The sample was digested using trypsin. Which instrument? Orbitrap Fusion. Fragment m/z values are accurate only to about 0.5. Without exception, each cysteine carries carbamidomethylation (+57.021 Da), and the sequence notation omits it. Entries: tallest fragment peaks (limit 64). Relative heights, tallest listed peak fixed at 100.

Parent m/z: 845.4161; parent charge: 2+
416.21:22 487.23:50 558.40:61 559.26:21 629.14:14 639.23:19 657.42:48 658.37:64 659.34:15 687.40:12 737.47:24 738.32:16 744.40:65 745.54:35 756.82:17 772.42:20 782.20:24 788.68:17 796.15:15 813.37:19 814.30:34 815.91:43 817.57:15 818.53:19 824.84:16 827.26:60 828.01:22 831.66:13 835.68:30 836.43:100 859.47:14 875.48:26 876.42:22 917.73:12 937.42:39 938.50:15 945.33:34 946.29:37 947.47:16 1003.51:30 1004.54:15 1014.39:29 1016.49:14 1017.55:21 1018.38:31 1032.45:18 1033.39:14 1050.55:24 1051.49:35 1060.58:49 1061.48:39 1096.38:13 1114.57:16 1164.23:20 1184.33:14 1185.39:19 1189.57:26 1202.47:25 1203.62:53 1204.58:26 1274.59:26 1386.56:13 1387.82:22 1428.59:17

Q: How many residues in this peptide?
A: It has 16 residues.

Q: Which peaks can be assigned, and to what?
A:
- 658.37: y5+
- 772.42: y6+
- 859.47: y7+
- 1017.55: y9+
- 1203.62: y11+
- 1274.59: y12+
- 1387.82: y13+
- 416.21: b4+
- 487.23: b5+
- 1032.45: b11+
- 1428.59: b14+
- 813.37: b9-H2O+
- 1014.39: b11-H2O+
- 836.43: precursor-H2O++
- 659.34: y5+ 13C
- 1033.39: b11+ 13C
- 1204.58: y11+ 13C

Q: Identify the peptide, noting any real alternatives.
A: {"SQSLAGESASNPWISR": "95%"}

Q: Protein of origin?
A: Alpha/beta hydrolase fold-3 domain-containing protein (KP509_25G034700, A0A8T2RPC1), residues 137 to 152.

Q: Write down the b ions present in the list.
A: b4, b5, b11 and b14.

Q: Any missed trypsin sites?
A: None.

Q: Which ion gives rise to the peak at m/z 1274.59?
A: Identity of m/z 1274.59: y12+ - the last 12 residues (AGESASNPWISR), charge 1+.